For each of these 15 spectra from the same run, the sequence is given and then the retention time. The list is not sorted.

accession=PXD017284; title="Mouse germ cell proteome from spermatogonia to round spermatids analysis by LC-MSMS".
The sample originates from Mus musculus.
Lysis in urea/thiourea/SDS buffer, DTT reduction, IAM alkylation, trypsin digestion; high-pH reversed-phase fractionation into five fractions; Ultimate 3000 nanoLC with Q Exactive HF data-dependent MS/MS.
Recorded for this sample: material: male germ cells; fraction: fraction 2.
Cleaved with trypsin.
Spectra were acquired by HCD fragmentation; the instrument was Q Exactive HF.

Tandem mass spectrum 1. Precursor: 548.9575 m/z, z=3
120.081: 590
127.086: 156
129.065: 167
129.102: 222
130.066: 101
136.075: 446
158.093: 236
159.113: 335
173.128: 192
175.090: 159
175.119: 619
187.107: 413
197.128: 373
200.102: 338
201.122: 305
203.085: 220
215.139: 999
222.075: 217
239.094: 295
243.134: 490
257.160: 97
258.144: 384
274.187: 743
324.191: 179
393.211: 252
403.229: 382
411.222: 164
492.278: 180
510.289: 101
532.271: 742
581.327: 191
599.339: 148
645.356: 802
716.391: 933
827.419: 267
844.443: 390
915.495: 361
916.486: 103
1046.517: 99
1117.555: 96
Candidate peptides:
  EIVSVAMAQALEEVR (almost certain, 99%)
Assignments: 158.093 y1-NH3+, 159.113 int(VS-CO), 175.090 int(AM-CO), 175.119 y1+, 187.107 int(VS), 200.102 int(AQ), 203.085 int(AM), 215.139 a2+, 243.134 b2+, 257.160 y2-NH3+, 258.144 int(SVA), 274.187 y2+, 324.191 b3-H2O+, 403.229 y3+, 411.222 b4-H2O+, 510.289 b5-H2O+, 532.271 y4+, 581.327 b6-H2O+, 599.339 b6+, 645.356 y5+, 716.391 y6+, 827.419 y7-NH3+, 844.443 y7+, 915.495 y8+, 1117.555 y10+
Eluted at 79.6 min

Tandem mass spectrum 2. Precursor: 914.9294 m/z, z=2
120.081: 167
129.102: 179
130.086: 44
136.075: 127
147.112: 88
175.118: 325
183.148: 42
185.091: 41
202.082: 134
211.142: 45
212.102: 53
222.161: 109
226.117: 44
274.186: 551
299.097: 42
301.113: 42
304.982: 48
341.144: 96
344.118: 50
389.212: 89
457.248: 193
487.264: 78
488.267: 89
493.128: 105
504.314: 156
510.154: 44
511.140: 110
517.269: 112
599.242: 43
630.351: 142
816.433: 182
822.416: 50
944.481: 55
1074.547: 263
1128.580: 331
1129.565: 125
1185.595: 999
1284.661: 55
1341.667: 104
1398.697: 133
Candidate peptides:
  SNNDGGVGPSQWLQDVR (almost certain, 99%)
Assignments: 175.118 y1+, 185.091 int(PS), 202.082 b2+, 274.186 y2+, 299.097 b3-NH3+, 344.118 int(NND), 389.212 y3+, 517.269 y4+, 630.351 y5+, 816.433 y6+, 944.481 y7+, 1128.580 y9+, 1185.595 y10+, 1284.661 y11+, 1341.667 y12+, 1398.697 y13+
Eluted at 69.4 min

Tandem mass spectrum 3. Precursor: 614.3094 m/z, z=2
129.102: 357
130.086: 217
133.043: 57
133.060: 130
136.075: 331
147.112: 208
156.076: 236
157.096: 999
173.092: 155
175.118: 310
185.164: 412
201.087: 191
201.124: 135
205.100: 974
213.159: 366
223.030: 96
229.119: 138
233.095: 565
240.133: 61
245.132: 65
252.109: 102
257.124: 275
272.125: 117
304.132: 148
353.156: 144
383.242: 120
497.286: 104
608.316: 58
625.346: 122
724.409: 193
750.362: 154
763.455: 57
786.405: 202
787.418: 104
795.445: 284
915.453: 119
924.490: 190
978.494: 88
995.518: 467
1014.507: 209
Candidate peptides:
  TMAEAVQNHVK (almost certain, 99%)
Assignments: 129.102 y1-H2O+, 130.086 y1-NH3+, 147.112 y1+, 173.092 int(AE-CO), 201.087 int(AE), 205.100 a2+, 233.095 b2+, 252.109 int(NH), 272.125 int(AEA), 304.132 b3+, 383.242 y3+, 497.286 y4+, 608.316 y5-NH3+, 625.346 y5+, 724.409 y6+, 795.445 y7+, 924.490 y8+, 978.494 y9-NH3+, 995.518 y9+
Eluted at 24.8 min

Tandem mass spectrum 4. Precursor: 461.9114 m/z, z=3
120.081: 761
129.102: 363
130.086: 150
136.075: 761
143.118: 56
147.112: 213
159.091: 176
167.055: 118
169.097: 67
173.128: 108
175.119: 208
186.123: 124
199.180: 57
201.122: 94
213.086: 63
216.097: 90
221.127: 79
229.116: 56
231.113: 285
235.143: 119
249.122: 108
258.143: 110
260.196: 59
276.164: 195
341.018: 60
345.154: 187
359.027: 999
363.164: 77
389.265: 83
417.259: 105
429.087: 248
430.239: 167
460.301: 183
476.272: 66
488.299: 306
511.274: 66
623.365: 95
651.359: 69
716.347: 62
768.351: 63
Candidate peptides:
  RFIAYQETVEK (almost certain, 99%)
Assignments: 120.081 immonium F, 129.102 y1-H2O+, 130.086 y1-NH3+, 136.075 immonium Y, 147.112 y1+, 258.143 y2-H2O+, 363.164 int(AYQ), 389.265 a3+, 417.259 b3+, 460.301 a4+, 476.272 y4+, 488.299 b4+, 623.365 a5+, 651.359 b5+, 716.347 y6-NH3+
Eluted at 34.3 min

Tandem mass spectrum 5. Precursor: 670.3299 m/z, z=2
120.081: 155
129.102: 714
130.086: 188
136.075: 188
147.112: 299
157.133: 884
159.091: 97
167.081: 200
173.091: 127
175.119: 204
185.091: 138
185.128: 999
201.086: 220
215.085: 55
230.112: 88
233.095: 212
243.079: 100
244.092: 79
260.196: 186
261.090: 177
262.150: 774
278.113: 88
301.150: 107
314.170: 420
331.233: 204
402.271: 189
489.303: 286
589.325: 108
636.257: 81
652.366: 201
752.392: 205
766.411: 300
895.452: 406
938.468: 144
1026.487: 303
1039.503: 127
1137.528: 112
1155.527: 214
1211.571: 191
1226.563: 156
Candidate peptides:
  LAEMENYSAALK (almost certain, 99%)
Assignments: 129.102 y1-H2O+, 130.086 y1-NH3+, 136.075 immonium Y, 147.112 y1+, 157.133 a2+, 173.091 int(AE-CO), 185.128 b2+, 201.086 int(AE), 230.112 int(SAA), 233.095 int(EM-CO), 243.079 int(EM-H2O), 244.092 int(EN), 260.196 y2+, 261.090 int(EM), 278.113 int(NY), 314.170 b3+, 331.233 y3+, 402.271 y4+, 489.303 y5+, 652.366 y6+, 766.411 y7+, 895.452 y8+, 1026.487 y9+, 1137.528 y10-H2O+, 1155.527 y10+, 1226.563 y11+
Eluted at 50.9 min

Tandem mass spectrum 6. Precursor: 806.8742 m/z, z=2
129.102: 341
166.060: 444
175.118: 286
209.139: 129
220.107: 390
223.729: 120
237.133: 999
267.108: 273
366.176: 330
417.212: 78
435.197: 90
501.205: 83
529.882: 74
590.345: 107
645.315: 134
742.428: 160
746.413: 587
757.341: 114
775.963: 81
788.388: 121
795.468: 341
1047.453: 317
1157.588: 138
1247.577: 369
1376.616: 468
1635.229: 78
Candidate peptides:
  VHESINSSNPMNQR (almost certain, 99%)
Assignments: 175.118 y1+, 209.139 a2+, 237.133 b2+, 267.108 int(HE), 366.176 b3+, 435.197 b4-H2O+, 645.315 y5+, 757.341 y13++, 1047.453 y9+, 1247.577 y11+, 1376.616 y12+
Eluted at 25.6 min

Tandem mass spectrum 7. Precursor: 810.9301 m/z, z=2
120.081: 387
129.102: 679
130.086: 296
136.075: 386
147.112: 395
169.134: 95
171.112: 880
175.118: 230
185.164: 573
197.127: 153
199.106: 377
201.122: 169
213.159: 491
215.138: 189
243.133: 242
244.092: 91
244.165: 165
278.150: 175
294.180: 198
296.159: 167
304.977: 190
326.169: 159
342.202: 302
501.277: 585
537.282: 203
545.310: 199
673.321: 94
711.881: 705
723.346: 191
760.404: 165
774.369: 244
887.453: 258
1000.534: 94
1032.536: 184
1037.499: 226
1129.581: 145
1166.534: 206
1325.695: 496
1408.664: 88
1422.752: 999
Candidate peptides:
  TPPPVELLTGDGAPTR (almost certain, 99%)
Assignments: 169.134 int(PV-CO), 171.112 a2+, 175.118 y1+, 197.127 int(PV), 199.106 b2+, 215.138 int(LT), 243.133 int(EL), 244.092 int(DGA), 278.150 b3-H2O+, 294.180 int(PPV), 296.159 b3+, 326.169 int(PVE), 342.202 int(VEL), 501.277 y5+, 673.321 y7+, 711.881 y14++, 760.404 y15++, 774.369 y8+, 887.453 y9+, 1000.534 y10+, 1129.581 y11+, 1325.695 y13+, 1422.752 y14+
Eluted at 62.9 min

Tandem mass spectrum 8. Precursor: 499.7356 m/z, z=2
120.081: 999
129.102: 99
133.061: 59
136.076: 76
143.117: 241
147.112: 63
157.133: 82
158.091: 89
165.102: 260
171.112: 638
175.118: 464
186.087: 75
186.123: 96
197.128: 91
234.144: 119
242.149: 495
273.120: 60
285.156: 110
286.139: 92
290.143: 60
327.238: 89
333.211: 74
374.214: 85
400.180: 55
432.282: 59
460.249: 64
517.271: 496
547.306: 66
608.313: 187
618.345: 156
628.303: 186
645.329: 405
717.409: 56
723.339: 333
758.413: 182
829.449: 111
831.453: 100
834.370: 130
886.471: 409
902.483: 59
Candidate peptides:
  FQDSFAQR (almost certain, 99%)
Assignments: 120.081 immonium F, 158.091 y1-NH3+, 175.118 y1+, 374.214 y3+, 608.313 y5+, 723.339 y6+, 834.370 y7-NH3+
Eluted at 32.2 min

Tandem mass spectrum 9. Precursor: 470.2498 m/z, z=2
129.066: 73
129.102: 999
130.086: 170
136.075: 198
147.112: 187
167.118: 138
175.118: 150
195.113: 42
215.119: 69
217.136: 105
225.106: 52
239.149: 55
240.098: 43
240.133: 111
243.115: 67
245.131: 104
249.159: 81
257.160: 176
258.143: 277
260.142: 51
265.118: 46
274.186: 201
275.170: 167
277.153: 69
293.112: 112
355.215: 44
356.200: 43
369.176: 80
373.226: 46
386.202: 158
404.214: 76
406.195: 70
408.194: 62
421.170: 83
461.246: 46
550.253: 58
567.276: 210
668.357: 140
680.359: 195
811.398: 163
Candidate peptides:
  KMIYEQK (almost certain, 99%)
Assignments: 129.102 y1-H2O+, 130.086 y1-NH3+, 136.075 immonium Y, 147.112 y1+, 217.136 int(MI-CO), 243.115 b2-NH3+, 245.131 int(MI), 249.159 int(IY-CO), 257.160 y2-H2O+, 258.143 y2-NH3+, 260.142 b2+, 265.118 int(YE-CO), 275.170 y2+, 277.153 int(IY), 293.112 int(YE), 355.215 b3-H2O+, 356.200 b3-NH3+, 373.226 b3+, 386.202 y3-H2O+, 404.214 y3+, 406.195 int(IYE), 408.194 int(MIY), 421.170 int(YEQ), 461.246 prec-H2O++, 550.253 y4-NH3+, 567.276 y4+, 680.359 y5+, 811.398 y6+
Eluted at 18.2 min

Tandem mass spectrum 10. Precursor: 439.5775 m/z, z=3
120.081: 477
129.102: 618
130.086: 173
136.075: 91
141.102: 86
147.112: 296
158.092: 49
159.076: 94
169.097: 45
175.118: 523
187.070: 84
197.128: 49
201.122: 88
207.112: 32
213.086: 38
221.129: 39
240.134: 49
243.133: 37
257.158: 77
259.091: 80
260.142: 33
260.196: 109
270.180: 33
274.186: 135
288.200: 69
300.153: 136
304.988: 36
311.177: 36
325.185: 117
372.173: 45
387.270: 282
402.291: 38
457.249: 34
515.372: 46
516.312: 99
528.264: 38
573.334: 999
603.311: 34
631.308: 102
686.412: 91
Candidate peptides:
  MKEELIGELVR (almost certain, 99%)
Assignments: 158.092 y1-NH3+, 159.076 int(GE-CO), 175.118 y1+, 187.070 int(GE), 243.133 int(EL), 257.158 y2-NH3+, 259.091 int(EE), 260.142 b2+, 274.186 y2+, 300.153 int(IGE), 372.173 int(EEL), 387.270 y3+, 516.312 y4+, 573.334 y5+, 603.311 a5+, 631.308 b5+, 686.412 y6+
Eluted at 57.6 min

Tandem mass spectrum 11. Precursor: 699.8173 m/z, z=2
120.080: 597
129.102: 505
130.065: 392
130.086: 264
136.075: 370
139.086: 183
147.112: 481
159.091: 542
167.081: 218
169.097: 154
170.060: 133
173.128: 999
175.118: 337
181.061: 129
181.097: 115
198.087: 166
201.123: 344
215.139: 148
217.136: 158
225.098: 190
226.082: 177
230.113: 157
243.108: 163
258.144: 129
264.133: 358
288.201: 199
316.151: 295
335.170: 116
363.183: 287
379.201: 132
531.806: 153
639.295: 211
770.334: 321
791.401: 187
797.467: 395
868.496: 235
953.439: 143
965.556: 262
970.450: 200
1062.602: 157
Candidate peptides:
  QNWSIMFESEK (almost certain, 99%)
Assignments: 120.080 immonium F, 129.102 y1-H2O+, 130.086 y1-NH3+, 147.112 y1+, 159.091 immonium W, 225.098 b2-H2O+, 226.082 b2-NH3+, 243.108 b2+, 258.144 y2-H2O+, 363.183 y3+, 639.295 y5+, 770.334 y6+, 970.450 y8+
Eluted at 68.5 min

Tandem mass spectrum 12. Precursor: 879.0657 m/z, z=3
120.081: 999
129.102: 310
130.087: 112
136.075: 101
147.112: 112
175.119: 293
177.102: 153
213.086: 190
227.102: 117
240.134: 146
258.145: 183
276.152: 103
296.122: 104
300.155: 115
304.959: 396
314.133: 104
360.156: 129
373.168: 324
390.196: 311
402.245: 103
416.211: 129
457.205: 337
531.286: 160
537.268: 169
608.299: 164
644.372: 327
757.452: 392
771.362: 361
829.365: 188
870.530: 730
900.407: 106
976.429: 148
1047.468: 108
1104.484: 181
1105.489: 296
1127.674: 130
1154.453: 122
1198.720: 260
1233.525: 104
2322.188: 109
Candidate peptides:
  KDEPPFDFPDTLEGFEYAFNEK (almost certain, 99%)
Assignments: 120.081 immonium F, 129.102 y1-H2O+, 130.087 y1-NH3+, 136.075 immonium Y, 147.112 y1+, 213.086 int(PD), 227.102 b2-NH3+, 258.145 y2-H2O+, 276.152 y2+, 296.122 int(PDT-H2O), 300.155 int(LEG), 314.133 int(PDT), 373.168 b3+, 390.196 y3+, 457.205 int(PPFD), 537.268 y4+, 608.299 y5+, 771.362 y6+, 829.365 b7+, 900.407 y7+, 976.429 b8+, 1047.468 y8+, 1104.484 y9+, 1233.525 y10+
Eluted at 84.5 min

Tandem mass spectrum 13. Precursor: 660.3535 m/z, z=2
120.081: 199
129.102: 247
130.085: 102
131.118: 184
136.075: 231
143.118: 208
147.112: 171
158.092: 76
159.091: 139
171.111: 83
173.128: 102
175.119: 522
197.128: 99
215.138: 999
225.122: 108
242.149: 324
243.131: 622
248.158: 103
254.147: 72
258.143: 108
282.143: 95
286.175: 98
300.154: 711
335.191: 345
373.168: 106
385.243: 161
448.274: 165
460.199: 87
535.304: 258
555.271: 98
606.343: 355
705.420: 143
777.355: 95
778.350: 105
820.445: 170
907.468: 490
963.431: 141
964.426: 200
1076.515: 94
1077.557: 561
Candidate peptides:
  LEGLSDVASISTK (almost certain, 99%)
Assignments: 129.102 y1-H2O+, 130.085 y1-NH3+, 143.118 int(GL-CO), 147.112 y1+, 171.111 int(GL), 215.138 a2+, 225.122 b2-H2O+, 243.131 b2+, 248.158 y2+, 258.143 int(GLS), 282.143 b3-H2O+, 300.154 b3+, 335.191 y3+, 373.168 int(GLSD), 448.274 y4+, 535.304 y5+, 606.343 y6+, 705.420 y7+, 820.445 y8+, 907.468 y9+, 1077.557 y11+
Eluted at 55.1 min

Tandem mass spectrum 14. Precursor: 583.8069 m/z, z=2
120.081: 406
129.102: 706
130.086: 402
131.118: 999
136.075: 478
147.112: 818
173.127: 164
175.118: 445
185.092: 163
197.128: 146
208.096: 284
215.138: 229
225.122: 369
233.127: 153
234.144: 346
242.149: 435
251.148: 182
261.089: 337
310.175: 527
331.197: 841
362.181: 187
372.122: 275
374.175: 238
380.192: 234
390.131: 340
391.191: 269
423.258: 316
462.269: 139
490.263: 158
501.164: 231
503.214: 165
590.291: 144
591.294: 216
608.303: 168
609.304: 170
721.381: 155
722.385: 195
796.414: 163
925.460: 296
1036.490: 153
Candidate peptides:
  LQEMEILYK (almost certain, 99%)
Assignments: 129.102 y1-H2O+, 130.086 y1-NH3+, 136.075 immonium Y, 147.112 y1+, 225.122 b2-NH3+, 242.149 b2+, 310.175 y2+, 372.122 int(EME-H2O), 374.175 int(MEI), 390.131 int(EME), 423.258 y3+, 503.214 int(EMEI), 925.460 y7+, 1036.490 y8-NH3+
Eluted at 57.8 min

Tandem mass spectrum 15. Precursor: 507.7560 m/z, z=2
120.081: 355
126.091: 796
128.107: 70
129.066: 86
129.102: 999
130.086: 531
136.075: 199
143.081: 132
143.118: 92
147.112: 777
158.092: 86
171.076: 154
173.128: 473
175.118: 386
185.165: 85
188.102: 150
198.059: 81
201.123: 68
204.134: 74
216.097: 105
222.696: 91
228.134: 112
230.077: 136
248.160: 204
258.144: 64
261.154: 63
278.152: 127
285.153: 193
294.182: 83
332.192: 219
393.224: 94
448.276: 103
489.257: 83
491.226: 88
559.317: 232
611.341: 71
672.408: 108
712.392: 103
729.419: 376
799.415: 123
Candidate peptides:
  NTSTYTSLK (almost certain, 99%)
Assignments: 129.102 y1-H2O+, 130.086 y1-NH3+, 136.075 immonium Y, 147.112 y1+, 188.102 a2+, 216.097 b2+, 448.276 y4+, 611.341 y5+, 712.392 y6+, 799.415 y7+
Eluted at 23.5 min